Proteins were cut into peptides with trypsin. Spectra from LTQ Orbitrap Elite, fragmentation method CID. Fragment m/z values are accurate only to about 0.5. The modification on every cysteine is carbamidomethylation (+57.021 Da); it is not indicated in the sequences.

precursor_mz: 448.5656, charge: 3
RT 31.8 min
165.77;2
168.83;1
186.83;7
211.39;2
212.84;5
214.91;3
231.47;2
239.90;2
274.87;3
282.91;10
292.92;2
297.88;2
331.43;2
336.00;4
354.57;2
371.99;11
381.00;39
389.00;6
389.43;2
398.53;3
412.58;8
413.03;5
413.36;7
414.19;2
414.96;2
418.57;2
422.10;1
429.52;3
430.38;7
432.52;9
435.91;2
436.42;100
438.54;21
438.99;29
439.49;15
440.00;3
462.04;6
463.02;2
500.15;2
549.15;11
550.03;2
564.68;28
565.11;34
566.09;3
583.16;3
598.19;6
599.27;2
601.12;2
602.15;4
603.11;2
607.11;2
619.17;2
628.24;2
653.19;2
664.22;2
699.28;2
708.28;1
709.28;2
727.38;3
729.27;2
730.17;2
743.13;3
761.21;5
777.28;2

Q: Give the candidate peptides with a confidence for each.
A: EKPIDPDSPFAK
Estimated confidence: high

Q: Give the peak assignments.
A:
| m/z | ion |
|---|---|
| 381.00 | y7++ |
| 565.11 | b5-H2O |
| 438.99 | y8++ |
| 371.99 | y7-H2O++ |
| 549.15 | y5 |
| 432.52 | b8-H2O++ |
| 462.04 | y4 |
| 761.21 | y7 |
| 583.16 | b5 |
| 664.22 | y6 |
| 777.28 | b7-H2O |
| 550.03 | y5 isotope |
| 463.02 | y4 isotope |

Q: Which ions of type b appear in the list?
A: b5.

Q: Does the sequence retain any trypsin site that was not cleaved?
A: Zero missed sites.

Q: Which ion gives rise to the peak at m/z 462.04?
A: The peak at m/z 462.04 is y4: the last 4 residues (PFAK), charge 1+.

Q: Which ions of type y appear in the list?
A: y4, y5, y6, y7 and y8.